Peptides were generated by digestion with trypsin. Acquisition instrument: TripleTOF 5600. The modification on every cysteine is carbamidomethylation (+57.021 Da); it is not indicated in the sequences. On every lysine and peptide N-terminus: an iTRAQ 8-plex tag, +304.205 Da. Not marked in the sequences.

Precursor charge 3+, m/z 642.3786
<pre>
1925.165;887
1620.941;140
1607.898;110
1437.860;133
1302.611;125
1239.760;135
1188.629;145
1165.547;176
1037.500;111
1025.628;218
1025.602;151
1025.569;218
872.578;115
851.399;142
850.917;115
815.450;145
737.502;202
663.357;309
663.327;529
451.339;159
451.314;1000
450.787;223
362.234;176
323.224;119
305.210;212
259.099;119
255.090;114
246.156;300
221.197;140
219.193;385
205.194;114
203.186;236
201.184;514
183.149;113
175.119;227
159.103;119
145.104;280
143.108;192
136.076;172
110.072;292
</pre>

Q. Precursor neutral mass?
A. Take the m/z, subtract 1.00728, multiply what remains by 3, and you get 1924.114 Da.

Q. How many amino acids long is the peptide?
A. A total of 11 residues.

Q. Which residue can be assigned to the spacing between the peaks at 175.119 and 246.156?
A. The two peaks differ by 71.037; this matches alanine (A), residue mass 71.037.

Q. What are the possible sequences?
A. KYPLEVVIEAR
Reliability: very high, 99%
Could also be: none in contention

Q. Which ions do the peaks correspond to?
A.
136.076,Imm-Y
175.119,y_1
246.156,y_2
305.210,intact tag
450.787,b_2²⁺
737.502,b_1
815.450,y_7
872.578,a_2
1025.602,y_9
1239.760,b_5
1925.165,precursor